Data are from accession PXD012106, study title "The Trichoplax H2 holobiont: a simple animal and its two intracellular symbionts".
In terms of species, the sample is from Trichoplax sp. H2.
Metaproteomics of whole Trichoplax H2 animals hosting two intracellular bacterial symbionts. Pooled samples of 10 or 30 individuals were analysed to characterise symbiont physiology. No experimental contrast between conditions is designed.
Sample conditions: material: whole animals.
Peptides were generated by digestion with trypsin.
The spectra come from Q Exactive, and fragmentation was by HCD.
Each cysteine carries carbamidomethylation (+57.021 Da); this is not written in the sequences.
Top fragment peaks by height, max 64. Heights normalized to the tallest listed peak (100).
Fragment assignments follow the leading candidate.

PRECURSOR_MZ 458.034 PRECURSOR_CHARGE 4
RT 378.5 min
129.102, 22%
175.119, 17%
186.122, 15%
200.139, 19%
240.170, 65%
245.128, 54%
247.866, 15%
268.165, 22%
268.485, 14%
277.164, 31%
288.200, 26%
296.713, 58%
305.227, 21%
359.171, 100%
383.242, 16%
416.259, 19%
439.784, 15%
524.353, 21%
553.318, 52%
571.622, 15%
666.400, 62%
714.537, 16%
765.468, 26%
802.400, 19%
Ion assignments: 175.119 y1+ +R, 288.200 y2+ +L, 416.259 y3+ +Q, 553.318 y4+ +H, 277.164 y4++, 666.400 y5+ +L, 765.468 y6+ +V, 383.242 y6++, 439.784 y7++ +L, 129.102 b2++ +KK, 524.353 b5+ +PGI, 240.170 b2-NH3+, 268.165 internal PGI
Putative IDs:
#1 KKPGIIEANLVLHQLR (0.99)
PTMs: none | Monoisotopic mass: 1828.1047 Da | Intensity explained: 53% | Observed mass: 1828.107 Da